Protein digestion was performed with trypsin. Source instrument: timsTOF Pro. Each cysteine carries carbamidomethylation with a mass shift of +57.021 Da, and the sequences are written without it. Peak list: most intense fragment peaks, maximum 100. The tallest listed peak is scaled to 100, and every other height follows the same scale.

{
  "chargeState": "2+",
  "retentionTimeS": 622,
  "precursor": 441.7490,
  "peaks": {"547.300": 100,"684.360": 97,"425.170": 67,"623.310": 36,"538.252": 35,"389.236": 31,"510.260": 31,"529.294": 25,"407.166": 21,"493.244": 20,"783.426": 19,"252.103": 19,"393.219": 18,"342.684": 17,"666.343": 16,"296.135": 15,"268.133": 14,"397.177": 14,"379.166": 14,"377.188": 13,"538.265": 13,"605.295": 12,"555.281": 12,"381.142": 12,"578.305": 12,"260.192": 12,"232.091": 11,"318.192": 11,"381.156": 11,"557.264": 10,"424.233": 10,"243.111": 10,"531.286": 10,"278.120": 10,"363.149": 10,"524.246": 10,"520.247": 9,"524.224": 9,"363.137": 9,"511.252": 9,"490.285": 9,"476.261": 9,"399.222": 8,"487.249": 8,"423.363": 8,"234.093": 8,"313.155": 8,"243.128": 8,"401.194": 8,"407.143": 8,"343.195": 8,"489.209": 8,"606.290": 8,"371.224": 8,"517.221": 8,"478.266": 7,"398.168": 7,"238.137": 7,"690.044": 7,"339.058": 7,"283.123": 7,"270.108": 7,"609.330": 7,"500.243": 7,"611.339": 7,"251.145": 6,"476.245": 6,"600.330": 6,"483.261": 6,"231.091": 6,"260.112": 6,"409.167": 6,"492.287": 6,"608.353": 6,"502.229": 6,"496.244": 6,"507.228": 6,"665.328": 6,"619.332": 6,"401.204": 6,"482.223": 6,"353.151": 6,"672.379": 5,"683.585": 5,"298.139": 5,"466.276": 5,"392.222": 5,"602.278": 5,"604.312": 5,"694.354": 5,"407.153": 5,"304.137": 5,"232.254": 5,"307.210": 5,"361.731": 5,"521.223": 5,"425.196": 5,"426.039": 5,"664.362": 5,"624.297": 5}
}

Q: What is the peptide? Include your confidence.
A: {"VVHGTELK": "firm"}

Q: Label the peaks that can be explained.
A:
260.192	y2
318.192	b3-H2O
342.684	y6(2+)
371.224	y3-H2O
389.236	y3
392.222	y7(2+)
393.219	b4
425.170	internal HGTE
476.261	b5-H2O
490.285	y4
529.294	y5-H2O
547.300	y5
605.295	b6-H2O
623.310	b6
666.343	y6-H2O
684.360	y6
783.426	y7

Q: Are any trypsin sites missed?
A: The peptide contains none.

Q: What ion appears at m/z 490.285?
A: The ion observed at m/z 490.285 is y4. It represents the last 4 residues (TELK), charge 1+.

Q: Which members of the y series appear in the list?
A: y2, y3, y4, y5, y6 and y7.

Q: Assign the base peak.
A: The signal at m/z 547.300 corresponds to y5, namely the last 5 residues (GTELK), charge 1+.